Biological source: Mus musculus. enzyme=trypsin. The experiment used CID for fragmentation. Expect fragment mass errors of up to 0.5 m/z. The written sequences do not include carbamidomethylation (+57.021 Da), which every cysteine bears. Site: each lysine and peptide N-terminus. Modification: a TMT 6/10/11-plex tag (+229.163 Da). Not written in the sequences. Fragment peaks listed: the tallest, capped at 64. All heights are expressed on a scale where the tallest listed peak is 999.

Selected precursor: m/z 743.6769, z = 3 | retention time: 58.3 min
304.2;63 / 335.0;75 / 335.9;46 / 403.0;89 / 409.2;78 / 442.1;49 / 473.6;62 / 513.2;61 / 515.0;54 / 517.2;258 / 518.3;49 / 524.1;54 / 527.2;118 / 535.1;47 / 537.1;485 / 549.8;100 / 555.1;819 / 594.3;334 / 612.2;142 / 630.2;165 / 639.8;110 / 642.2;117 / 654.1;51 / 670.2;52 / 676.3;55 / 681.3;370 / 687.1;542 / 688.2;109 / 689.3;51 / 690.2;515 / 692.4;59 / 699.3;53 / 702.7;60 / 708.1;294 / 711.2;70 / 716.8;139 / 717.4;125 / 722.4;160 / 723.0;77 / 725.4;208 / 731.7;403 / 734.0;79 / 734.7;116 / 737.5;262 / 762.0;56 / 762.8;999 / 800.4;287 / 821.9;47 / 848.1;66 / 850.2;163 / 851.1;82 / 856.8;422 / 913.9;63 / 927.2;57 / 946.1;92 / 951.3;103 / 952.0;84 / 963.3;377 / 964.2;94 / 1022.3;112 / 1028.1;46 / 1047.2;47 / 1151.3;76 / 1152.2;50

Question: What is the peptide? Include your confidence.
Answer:
1) CTYYETCATYGLNVER	0.99

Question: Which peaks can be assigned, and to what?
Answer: 304.2 [y2]; 403.0 [y3]; 517.2 [y4]; 518.3 [y4 13C]; 612.2 [y5-H2O]; 630.2 [y5]; 639.8 [b8^2]; 642.2 [y11^2]; 654.1 [b3]; 670.2 [y6-NH3]; 681.3 [b9-H2O^2]; 687.1 [y6]; 688.2 [y6 13C]; 690.2 [b9^2]; 737.5 [parent-H2O^3]; 762.8 [b10-H2O^2]; 800.4 [b11^2]; 850.2 [y7]; 851.1 [y7 13C]; 856.8 [b12^2]; 913.9 [b13^2]; 946.1 [b5]; 951.3 [y8]; 963.3 [b14^2]; 1022.3 [y9]; 1047.2 [b6]

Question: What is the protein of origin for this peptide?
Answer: Arf-GAP with GTPase, ANK repeat and PH domain-containing protein 1 (Agap1, Q8BXK8), residues 205 to 220 (shared; other genes: 1).

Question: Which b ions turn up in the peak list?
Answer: b3, b5, b6, b8, b9, b11, b12, b13 and b14.